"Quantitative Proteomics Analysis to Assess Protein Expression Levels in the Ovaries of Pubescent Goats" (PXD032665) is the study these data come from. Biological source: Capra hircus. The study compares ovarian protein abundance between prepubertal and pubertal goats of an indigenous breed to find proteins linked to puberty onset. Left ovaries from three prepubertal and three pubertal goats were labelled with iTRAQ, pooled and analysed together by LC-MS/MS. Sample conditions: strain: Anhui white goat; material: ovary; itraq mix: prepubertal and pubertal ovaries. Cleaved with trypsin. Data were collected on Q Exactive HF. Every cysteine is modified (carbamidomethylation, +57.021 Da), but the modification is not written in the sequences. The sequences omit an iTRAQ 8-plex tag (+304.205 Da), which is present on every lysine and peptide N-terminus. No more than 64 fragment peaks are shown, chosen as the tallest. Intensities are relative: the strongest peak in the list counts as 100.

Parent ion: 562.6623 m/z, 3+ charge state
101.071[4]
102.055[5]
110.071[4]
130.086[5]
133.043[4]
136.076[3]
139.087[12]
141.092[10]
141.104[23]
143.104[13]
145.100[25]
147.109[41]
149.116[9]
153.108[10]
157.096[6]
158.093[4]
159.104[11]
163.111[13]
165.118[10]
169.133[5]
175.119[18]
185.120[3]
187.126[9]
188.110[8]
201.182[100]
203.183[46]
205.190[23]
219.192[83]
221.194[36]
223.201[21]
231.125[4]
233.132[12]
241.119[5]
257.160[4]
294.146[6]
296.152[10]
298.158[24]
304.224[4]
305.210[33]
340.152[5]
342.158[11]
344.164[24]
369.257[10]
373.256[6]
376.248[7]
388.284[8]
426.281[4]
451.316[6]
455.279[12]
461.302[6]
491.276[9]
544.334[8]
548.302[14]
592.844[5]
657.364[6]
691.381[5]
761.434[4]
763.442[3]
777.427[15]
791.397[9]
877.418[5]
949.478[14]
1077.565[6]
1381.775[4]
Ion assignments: 175.119 = y1, 373.256 = y3, 777.427 = y6, 949.478 = y8, 369.257 = b1++, 455.279 = b3++, 592.844 = b5++, 657.364 = b6++, 158.093 = y1-NH3, 257.160 = y2-NH3, 101.071 = immonium Q, 102.055 = immonium E, 305.210 = cleaved tag
Peptide candidates:
1. KGDFQEVVR	highly likely
Modified residues: only the fixed ones
Formula: C61[13C]14H124N20[15N]2O21
Error: -4.2 ppm
Explained intensity: 16%
Bonds covered: 5 of 8
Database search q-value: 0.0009
Stretches of unproven order: G2-D3, F4-Q5